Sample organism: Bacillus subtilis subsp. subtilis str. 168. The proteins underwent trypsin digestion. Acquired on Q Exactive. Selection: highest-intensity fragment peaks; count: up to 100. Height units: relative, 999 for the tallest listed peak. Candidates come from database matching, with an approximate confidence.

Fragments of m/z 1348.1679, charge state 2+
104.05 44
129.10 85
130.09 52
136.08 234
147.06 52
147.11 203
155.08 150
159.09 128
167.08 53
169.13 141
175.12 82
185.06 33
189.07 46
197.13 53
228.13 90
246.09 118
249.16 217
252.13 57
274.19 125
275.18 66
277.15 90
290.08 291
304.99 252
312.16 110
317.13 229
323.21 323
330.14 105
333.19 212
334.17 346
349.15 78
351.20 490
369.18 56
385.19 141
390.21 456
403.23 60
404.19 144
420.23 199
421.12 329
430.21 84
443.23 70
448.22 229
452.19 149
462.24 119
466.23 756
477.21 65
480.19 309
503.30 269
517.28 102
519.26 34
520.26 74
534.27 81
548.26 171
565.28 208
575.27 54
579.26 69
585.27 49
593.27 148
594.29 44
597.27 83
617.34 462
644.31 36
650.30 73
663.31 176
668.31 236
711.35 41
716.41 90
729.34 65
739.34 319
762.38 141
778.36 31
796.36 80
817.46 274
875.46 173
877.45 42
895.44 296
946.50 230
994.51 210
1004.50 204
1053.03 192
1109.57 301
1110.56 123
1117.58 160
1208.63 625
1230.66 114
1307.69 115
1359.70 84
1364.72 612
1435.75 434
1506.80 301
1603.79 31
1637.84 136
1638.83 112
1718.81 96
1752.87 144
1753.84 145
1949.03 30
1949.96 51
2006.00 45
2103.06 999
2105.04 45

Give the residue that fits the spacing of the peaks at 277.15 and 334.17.
Difference 57.02, in line with glycine (G) (residue mass 57.02).

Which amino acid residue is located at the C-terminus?
K (lysine).

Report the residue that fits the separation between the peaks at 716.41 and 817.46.
A residue mass of 101.05, that of threonine (T), matches the observed gap of 101.05.

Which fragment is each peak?
y1 +K (147.11); y2 +W (333.19); y3 +G (390.21); y4 +L (503.30); y5 +N (617.34); y6 +V (716.41); y7 +T (817.46); y8 +E (946.50); y9 +Y (1109.57); y10 +V (1208.63); y11 +V (1307.69); y12 +G (1364.72); y13 +A (1435.75); y14 +A (1506.80); y15 +M (1637.84); y16 +D (1752.87); y19 +GPV (2006.00); y20 +P (2103.06); b2 +YI (277.15); b3 +G (334.17); b6 +MGA (593.27); y1-H2O (129.10); y1-NH3 (130.09); y19-H2O^2 (994.51); b6-H2O (575.27); b8-H2O (729.34); a2 (249.16); a6 (565.28); int(PG) (155.08); int(PV-CO) (169.13); int(GM) (189.07); int(PV) (197.13); int(NL) (228.13); int(GMG) (246.09); int(PGP) (252.13); int(PVD) (312.16); int(GMGA) (317.13); int(PGPV) (351.20); int(GPVD) (369.18); int(PGPVD) (466.23); int(PVDMAA) (585.27); int(PGPVDM) (597.27); imm(M) (104.05); imm(Y) (136.08); imm(W) (159.09)

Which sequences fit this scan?
* YIGMGAPGPVDMAAGVVYETVNLGWK - 99%

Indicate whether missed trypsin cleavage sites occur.
It has none.

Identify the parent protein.
Glucokinase (glcK, P54495), residues 66 to 91.

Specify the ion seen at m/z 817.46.
At m/z 817.46: y7, corresponding to the last 7 residues (TVNLGWK), charge 1+.